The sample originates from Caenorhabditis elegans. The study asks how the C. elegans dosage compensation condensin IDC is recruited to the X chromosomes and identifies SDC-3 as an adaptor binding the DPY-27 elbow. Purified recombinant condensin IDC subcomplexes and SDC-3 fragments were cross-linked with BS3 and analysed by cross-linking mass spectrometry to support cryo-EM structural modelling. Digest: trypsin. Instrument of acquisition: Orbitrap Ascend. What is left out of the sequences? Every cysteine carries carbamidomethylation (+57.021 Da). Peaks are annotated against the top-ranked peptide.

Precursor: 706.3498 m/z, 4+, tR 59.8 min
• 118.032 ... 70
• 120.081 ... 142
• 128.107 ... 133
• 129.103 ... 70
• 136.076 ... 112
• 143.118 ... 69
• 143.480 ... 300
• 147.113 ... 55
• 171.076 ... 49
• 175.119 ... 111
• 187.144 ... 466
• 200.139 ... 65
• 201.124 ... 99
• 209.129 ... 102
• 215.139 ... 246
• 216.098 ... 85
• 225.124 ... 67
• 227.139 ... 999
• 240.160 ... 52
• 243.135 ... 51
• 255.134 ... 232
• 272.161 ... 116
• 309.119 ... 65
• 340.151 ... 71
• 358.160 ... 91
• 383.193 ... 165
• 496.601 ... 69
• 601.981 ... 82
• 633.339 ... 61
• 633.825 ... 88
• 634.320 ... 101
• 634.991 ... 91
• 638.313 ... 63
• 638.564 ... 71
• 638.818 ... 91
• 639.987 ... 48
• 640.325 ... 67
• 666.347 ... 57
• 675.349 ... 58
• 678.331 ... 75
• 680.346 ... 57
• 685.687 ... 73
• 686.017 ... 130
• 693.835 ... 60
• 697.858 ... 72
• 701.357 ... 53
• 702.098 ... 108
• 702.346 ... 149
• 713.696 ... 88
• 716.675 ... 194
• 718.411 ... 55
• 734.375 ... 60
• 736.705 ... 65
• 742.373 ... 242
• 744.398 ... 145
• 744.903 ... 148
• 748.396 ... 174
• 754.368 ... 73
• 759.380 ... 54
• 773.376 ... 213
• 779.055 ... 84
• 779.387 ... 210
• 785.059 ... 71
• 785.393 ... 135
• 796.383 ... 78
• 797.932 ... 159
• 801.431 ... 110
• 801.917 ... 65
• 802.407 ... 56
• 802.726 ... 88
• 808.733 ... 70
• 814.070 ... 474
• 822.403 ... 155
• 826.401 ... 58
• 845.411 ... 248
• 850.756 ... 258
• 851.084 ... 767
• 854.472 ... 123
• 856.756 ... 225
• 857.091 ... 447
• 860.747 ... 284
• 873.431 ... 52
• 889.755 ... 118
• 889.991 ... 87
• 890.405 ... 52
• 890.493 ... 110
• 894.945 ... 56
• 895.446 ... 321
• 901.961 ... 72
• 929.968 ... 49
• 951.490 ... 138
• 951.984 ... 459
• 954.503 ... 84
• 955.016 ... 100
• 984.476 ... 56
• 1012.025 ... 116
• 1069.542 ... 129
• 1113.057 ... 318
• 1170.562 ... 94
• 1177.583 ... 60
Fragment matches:
175.119 → y1+ +R
718.411 → y6+
633.825 → y10++
748.396 → y12++ +TK
797.932 → y13++ +V
854.472 → y14++ +L
889.991 → y15++ +A
1012.025 → y17++ +DE
1069.542 → y18++ +D
1113.057 → y19++ +S
742.373 → y19+++
785.059 → y20+++ +Q
814.070 → y21+++ +S
856.756 → y22+++ +Q
255.134 → b2+ +(+26)-DI
383.193 → b3+ +Q
227.139 → a2+
702.098 → prec-NH3++++
340.151 → int. DLE-H2O
358.160 → int. DLE
136.076 → Y immonium
702.346 → prec-NH3++++ 13C
785.393 → y20+++ 13C
857.091 → y22+++ 13C
890.493 → y15++ 13C
Candidate: (+26)-DIQSQSDDEALVTKYRNDLESLTR (prob. 75%)
Observed mass: 2821.370 Da